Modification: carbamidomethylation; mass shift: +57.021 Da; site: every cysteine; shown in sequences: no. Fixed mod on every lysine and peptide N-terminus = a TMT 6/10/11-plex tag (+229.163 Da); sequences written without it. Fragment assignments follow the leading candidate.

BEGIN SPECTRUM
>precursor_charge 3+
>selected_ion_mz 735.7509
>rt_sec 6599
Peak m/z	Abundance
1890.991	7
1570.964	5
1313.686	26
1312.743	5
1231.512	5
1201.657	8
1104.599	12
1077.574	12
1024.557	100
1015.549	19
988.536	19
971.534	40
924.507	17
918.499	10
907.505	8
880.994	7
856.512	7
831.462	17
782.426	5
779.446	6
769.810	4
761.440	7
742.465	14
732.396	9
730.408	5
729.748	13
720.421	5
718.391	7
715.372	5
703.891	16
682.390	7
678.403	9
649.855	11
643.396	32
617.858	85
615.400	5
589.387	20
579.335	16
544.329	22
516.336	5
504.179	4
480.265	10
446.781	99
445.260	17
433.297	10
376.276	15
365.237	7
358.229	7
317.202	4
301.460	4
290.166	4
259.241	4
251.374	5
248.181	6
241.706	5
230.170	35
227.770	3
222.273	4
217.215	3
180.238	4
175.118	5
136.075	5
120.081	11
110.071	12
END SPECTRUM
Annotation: 376.276 is y1; 433.297 is y2; 589.387 is y4; 446.781 is y6^2; 617.858 is y10^2; 732.396 is y12^2; 831.462 is y14^2; 880.994 is y15^2; 924.507 is y16^2; 358.229 is b2; 445.260 is b3; 544.329 is b4; 643.396 is b5; 742.465 is b6; 856.512 is b7; 971.534 is b8; 1313.686 is b12; 1104.599 is y9-17; 516.336 is a4; 615.400 is a5; 729.748 is precursor-18^3; 120.081 is imm F; 230.170 is intact tag
ID: GASVVVNDLGGDFRGVGK, probability 99%
PTMs: only the fixed ones; Formula: C91[13C]8H163N25[15N]2O29; Theoretical neutral mass: 2204.2319 Da; Explained intensity: 57%; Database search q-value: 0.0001; Protein: Ketoreductase domain-containing protein (HSD17B4, A0ABI7YHU8); Location: 33-50; Organism: Felis catus; Residues the ladder does not order: G1-A2, L9-D12, F13-R14, G15-V16

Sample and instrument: The sample material stems from Felis catus. Experimental condition: material: kidney medulla. Cleavage enzyme: trypsin. The instrument in this experiment was Orbitrap Fusion Lumos.